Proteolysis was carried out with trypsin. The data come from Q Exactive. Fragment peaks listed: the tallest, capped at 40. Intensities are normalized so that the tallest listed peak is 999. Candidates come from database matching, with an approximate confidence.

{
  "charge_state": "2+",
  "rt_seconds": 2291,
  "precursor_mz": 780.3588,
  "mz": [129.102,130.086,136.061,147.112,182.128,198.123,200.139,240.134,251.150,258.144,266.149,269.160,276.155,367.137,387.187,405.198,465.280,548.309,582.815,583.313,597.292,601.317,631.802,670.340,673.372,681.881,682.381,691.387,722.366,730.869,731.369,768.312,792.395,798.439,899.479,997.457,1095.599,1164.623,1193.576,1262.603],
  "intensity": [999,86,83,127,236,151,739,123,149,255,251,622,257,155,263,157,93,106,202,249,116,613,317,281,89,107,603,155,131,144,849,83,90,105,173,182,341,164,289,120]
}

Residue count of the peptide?
Its length is 13 residues.

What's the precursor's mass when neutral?
Computed: 1558.703 Da. Method: (m/z − 1.00728) × 2.

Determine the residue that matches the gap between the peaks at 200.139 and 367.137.
The two peaks differ by 166.998; this matches serine (S) with phosphorylation, residue mass 166.998.

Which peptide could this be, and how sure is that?
AKS(+79.97)PVTKS(+79.97)PVEEK
Confidence in the match: high, 99%

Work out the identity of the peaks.
y1-18 at 129.102, y1-17 at 130.086, y1 at 147.112, b2-18 at 182.128, b2 at 200.139, y2-18 at 258.144, b3-98 at 269.160, y2 at 276.155, b3 at 367.137, y3-18 at 387.187, y3 at 405.198, b5-98 at 465.280, y10-98^2+ at 548.309, y5-18 at 583.313, y10^2+ at 597.292, y5 at 601.317, y11-98^2+ at 631.802, y6-98 at 670.340, precursor-98^2+ at 731.369, y6 at 768.312, b7 at 792.395, y7-98 at 798.439, y8-98 at 899.479, y8 at 997.457, y10-98 at 1095.599, y10 at 1193.576, y11-98 at 1262.603

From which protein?
Neurofilament medium polypeptide (NEFM, F6XT64, Macaca mulatta), residues 629 to 641 (other genes whose proteins hold it: 1).